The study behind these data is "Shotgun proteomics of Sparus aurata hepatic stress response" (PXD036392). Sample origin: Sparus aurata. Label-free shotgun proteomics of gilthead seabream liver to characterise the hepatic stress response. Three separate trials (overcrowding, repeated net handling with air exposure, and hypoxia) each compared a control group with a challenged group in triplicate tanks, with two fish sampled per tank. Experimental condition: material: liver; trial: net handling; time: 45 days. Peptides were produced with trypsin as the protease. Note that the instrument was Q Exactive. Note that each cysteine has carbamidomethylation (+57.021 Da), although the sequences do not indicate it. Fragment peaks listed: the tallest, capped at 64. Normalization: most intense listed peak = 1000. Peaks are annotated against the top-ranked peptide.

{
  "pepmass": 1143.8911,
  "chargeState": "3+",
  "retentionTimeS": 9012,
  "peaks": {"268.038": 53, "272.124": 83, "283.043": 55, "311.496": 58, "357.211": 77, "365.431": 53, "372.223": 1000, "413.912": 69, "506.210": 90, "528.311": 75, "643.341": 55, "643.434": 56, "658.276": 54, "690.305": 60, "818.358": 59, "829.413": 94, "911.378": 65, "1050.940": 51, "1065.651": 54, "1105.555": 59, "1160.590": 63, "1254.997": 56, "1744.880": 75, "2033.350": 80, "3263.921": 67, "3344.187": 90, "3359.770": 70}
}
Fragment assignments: 272.124 (b_3+) | 372.223 (y_4+) | 528.311 (y_6+) | 643.341 (y_7+) | 690.305 (int. PSQYVD) | 829.413 (b_8+) | 1105.555 (b_10+) | 1160.590 (y_11+)
First choice: DVGIIAMELYFPSQYVDQAELEQFDGVPAGK, tentative